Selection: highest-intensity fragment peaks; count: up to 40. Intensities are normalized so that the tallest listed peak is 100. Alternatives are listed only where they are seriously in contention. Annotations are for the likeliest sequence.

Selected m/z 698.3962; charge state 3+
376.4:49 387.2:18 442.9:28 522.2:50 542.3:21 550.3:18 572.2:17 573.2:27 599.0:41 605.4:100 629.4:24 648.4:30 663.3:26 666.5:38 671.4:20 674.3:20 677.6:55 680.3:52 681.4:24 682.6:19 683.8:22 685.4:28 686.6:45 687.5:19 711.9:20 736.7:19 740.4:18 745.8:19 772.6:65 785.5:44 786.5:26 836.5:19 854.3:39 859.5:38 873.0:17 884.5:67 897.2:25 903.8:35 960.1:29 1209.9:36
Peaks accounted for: 387.2 [y3 +VIR], 550.3 [y4 +Y], 836.5 [y7 +SQA], 1209.9 [y10 +PYI], 605.4 [y10++], 711.9 [y12++ +NV], 671.4 [b4], 785.5 [b5 +N], 884.5 [b6 +V], 442.9 [b6++], 573.2 [b8++ +PY], 629.4 [b9++ +I], 772.6 [b12++ +SQA], 903.8 [b14++ +YV], 960.1 [b15++ +I], 854.3 [b13++ or y14++], 786.5 [b5 M+1]
Candidate: [+229.1629]-VGVWNVPYISQAYVIR
How sure: very likely, 90%
Modifications: a TMT 6/10/11-plex tag on the N-terminus; Formula: C97[13C]4H154N23[15N]O24; Precursor error: -0.2 ppm; Cleavages seen: 9 of 15; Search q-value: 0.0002; Species: Homo sapiens; Measured neutral mass: 2092.167 Da

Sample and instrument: In terms of species, the sample is from Homo sapiens. Conditions of this sample: material: cells; health: high grade serous ovarian cancer; extract: acetyl-lysine peptide enrichment (acetylome); multiplexed conditions: cell line pairs (platinum-sensitive and resistant), carboplatin 8 h, 24 h or vehicle, plus bridge channel. The proteins were cleaved with trypsin. Recorded with CID fragmentation (instrument: Orbitrap Fusion). The fragment scans are low resolution (about ±0.5 m/z).